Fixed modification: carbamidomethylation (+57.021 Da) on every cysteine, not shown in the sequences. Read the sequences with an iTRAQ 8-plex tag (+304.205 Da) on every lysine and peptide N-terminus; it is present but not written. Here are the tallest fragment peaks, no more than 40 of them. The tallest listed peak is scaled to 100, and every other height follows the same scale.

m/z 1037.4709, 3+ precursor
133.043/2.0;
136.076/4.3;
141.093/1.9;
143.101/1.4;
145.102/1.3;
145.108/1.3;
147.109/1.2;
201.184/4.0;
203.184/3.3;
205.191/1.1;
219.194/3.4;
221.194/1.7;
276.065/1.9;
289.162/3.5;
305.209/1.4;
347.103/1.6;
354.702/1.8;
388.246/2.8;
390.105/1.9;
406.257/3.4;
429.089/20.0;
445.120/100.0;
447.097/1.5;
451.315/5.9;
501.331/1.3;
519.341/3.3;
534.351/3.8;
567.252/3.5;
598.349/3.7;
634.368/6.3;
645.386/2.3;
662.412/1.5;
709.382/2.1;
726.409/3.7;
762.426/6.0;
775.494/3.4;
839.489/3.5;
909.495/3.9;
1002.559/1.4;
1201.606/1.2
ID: TIDQFEYDGCDNCDAYLQM[Oxidation]K
Probability: 99%
PTMs: oxidation on M19 | Elemental formula: C118[13C]14H200N32[15N]2O46S3 | Monoisotopic mass: 3109.3928 Da | Matched intensity: 29% | Bonds covered: 11 of 19 | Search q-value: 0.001
Fragment ions: b3 (634.368), b4 (762.426), y1 (451.315), Imm-Y (136.076), b5 (909.495), y2-CH4SO (534.351), y2 (598.349), y3 (726.409), y4 (839.489), b1 (406.257), y4-CH4SO (775.494), b2 (519.341), y3-NH3 (709.382), Imm-C(cam) (133.043), internal CDN (390.105), internal CDA (347.103), y3-CH4SO (662.412), intact tag (305.209), y5 (1002.559), b2-H2O (501.331), b7 (1201.606)

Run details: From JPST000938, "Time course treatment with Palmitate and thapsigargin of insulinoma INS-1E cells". The sample was sourced from Rattus rattus. The proteins were cleaved with trypsin. Note that the data were acquired on LTQ Orbitrap Velos with HCD fragmentation.